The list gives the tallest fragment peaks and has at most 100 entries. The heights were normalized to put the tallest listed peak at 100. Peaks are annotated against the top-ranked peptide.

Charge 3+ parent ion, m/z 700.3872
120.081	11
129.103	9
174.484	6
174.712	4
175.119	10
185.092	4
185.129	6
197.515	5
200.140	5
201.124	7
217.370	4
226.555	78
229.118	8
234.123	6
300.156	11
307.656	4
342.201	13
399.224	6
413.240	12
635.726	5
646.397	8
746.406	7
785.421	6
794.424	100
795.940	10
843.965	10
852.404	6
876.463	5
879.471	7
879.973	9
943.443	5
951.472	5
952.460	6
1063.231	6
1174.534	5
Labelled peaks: {"175.119": "y1", "185.092": "internal PS", "185.129": "internal LA", "201.124": "a2", "229.118": "b2", "300.156": "internal DLA", "342.201": "b3", "399.224": "internal DLAV", "413.240": "b4", "646.397": "y5", "785.421": "y16-H2O++", "794.424": "y16++", "843.965": "y17++", "879.471": "y18++", "879.973": "y18++ isotope"}
Candidate peptides:
#1 LDLAVPSLGGAGVSTDTLTRR (confidence 0.90)
PTMs: none
Molecular formula: C89H155N27O31
Backbone bonds with an ion: 6 of 20
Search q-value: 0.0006

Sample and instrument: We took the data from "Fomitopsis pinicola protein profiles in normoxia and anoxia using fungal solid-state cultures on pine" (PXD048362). The sample was prepared from Fomitopsis pinicola. The proteins had been digested by trypsin. Measured on Orbitrap Exploris 480.